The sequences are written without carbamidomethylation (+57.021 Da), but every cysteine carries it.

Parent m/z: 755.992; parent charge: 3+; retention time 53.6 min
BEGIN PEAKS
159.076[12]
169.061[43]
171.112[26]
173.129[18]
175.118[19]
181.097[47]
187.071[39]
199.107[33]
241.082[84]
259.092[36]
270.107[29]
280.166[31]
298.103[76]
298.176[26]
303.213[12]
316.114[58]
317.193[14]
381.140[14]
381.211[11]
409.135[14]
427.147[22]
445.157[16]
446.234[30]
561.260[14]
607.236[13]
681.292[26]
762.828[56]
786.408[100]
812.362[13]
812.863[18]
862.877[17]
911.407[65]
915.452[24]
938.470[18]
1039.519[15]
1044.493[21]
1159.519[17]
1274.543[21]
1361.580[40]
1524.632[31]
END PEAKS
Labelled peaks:
- 175.118: y1
- 317.193: y3
- 446.234: y4
- 561.260: y5
- 786.408: y7
- 915.452: y8
- 1044.493: y9
- 1159.519: y10
- 1274.543: y11
- 1361.580: y12
- 681.292: y12++
- 1524.632: y13
- 762.828: y13++
- 812.362: y14++
- 862.877: y15++
- 911.407: y16++
- 187.071: b2
- 316.114: b3
- 445.157: b4
- 169.061: b2-H2O
- 298.103: b3-H2O
- 427.147: b4-H2O
- 159.076: a2
- 171.112: int(PT-CO)
- 181.097: int(PT-H2O)
- 199.107: int(PT)
- 241.082: int(EE-H2O)
- 259.092: int(EE)
- 280.166: int(PTV-H2O)
- 298.176: int(PTV)
- 812.863: y14++ M+1
Call: EGEEPTVYSDDEEPKDEAAR (prob. 0.99)
Modified residues: none; Calculated monoisotopic mass: 2264.9557 Da; Backbone bonds with an ion: 16 of 19; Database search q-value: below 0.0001; From protein: Membrane-associated progesterone receptor component 1 (Pgrmc1, P70580); Taxon: Rattus norvegicus; Neutral mass: 2264.954 Da; Order not shown by the fragments: E1-G2, P14-K15

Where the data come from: Species of origin: Rattus norvegicus. Liver homogenized in sodium deoxycholate buffer, reduced/alkylated (TCEP, chloroacetamide), trypsin digested, SDB-RPS StageTip cleanup; nanoLC C18 120 min gradient, Q Exactive HF-X DDA top20 HCD positive mode; MaxQuant LFQ. Recorded for this sample: strain: Sprague-Dawley; material: liver; treatment: none (standard diet alone); dose: 0 mg/kg body weight; medium: standard diet; time: 12 weeks. Proteolysis: trypsin. Spectra were acquired by HCD fragmentation.